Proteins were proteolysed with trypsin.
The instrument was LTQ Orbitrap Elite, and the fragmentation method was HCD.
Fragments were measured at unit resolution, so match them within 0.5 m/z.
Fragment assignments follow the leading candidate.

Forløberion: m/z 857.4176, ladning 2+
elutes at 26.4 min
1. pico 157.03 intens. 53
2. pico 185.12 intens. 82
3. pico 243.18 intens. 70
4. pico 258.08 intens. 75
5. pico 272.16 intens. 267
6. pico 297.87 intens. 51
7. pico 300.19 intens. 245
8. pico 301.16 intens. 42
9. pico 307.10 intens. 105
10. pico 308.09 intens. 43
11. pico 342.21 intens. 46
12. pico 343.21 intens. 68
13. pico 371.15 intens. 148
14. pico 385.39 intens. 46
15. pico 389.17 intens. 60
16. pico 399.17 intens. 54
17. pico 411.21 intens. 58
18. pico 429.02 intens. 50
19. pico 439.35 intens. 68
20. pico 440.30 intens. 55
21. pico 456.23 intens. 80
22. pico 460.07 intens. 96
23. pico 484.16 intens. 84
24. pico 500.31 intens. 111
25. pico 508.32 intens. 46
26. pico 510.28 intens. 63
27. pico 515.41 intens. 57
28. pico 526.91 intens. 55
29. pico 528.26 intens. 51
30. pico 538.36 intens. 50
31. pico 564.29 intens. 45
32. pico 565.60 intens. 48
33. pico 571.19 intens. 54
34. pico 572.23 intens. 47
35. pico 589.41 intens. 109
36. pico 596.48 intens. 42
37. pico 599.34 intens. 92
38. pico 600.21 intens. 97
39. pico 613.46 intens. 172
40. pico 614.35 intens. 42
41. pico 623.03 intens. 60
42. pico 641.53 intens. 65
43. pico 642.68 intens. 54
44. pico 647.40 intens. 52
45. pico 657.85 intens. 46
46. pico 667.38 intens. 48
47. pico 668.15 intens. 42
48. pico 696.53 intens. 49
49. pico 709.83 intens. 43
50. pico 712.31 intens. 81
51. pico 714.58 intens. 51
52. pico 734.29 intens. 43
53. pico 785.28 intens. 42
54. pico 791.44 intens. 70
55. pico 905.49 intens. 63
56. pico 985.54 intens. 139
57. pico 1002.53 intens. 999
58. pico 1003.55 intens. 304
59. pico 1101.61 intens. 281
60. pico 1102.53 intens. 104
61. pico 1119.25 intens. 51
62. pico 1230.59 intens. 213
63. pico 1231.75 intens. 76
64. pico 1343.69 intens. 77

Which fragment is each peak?
157.03 a2 | 185.12 b2 | 258.08 y2-NH3 | 272.16 a3 | 300.19 b3 | 343.21 a4 | 371.15 b4 | 389.17 y3 | 456.23 a5 | 460.07 y4 | 484.16 b5 | 589.41 y5 | 613.46 b6 | 614.35 b6 M+1 | 712.31 b7 | 985.54 y9-NH3 | 1002.53 y9 | 1003.55 y9 M+1 | 1101.61 y10 | 1102.53 y10 M+1 | 1230.59 y11 | 1231.75 y11 M+1 | 1343.69 y12

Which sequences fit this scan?
LADALEVPNSDEANQK
Confidence: confident, 99%

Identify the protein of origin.
Chemotaxis protein CheA (Ccel_2027, B8I3N0, Ruminiclostridium cellulolyticum), residues 613 to 628.

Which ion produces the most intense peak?
You are looking at y9 at m/z 1002.53, which corresponds to the last 9 residues (PNSDEANQK), charge 1+.